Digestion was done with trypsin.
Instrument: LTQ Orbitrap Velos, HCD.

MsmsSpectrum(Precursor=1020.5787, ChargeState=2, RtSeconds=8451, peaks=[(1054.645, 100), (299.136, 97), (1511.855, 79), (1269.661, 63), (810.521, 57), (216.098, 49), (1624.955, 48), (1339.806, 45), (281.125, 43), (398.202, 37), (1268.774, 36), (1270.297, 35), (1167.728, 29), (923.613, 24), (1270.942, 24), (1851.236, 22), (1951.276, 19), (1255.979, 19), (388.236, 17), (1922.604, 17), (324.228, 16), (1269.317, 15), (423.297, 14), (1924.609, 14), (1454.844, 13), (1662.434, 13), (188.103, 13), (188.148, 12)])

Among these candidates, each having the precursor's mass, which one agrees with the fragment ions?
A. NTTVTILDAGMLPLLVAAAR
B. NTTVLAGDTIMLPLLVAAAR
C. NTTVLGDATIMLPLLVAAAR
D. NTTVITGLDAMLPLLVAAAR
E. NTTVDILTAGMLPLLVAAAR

Answer: C
b and y ions matched in the spectrum: 6 for A, 9 for B, 11 for C, 7 for D and 6 for E.

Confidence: 0.99
Identified fragments: 388.236 is y4, 810.521 is y8, 923.613 is y9, 1054.645 is y10, 1167.728 is y11, 1268.774 is y12, 1339.806 is y13, 1454.844 is y14, 1511.855 is y15, 1624.955 is y16, 216.098 is b2, 299.136 is b3-18, 398.202 is b4-18, 188.103 is a2, 324.228 is int LPL, 423.297 is int PLLV